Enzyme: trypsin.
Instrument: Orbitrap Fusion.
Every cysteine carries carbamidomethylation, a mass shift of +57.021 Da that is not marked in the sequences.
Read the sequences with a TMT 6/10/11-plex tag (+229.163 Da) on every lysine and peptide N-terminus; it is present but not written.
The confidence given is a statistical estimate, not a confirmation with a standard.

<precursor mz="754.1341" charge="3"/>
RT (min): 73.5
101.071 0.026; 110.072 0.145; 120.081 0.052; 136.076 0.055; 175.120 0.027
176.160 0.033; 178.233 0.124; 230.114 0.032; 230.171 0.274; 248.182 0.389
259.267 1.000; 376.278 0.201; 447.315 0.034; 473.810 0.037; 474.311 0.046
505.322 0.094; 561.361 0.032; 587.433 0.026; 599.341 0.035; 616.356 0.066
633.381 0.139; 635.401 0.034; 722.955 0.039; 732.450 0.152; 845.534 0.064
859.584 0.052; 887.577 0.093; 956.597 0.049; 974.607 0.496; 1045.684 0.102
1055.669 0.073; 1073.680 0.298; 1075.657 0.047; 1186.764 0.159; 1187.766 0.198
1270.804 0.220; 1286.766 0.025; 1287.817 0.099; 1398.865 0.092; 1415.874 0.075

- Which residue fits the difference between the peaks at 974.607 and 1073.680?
  A gap of 99.073 fits valine (V), residue mass 99.068.

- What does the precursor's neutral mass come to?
  The m/z less the proton mass (1.00728), all multiplied by 3, is 2259.380 Da.

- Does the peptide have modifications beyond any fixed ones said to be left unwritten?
  Modifications to report: none.

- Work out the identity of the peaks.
  376.278: y(1); 505.322: y(2); 633.381: y(3); 732.450: y(4); 845.534: y(5); 587.433: b(1); 887.577: b(5); 974.607: b(6); 1073.680: b(7); 1186.764: b(8); 1287.817: b(9); 1415.874: b(10); 616.356: y(3)-NH3; 956.597: b(6)-H2O; 1055.669: b(7)-H2O; 635.401: b(9)-H2O^2; 859.584: a(5); 1045.684: a(7); 230.114: internal TQ; 101.071: imm(Q); 230.171: cleaved tag; 1187.766: b(8) 13C

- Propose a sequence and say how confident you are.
  KTAGASVLTQLVQEK
ID confidence: 0.99
Other possibilities: none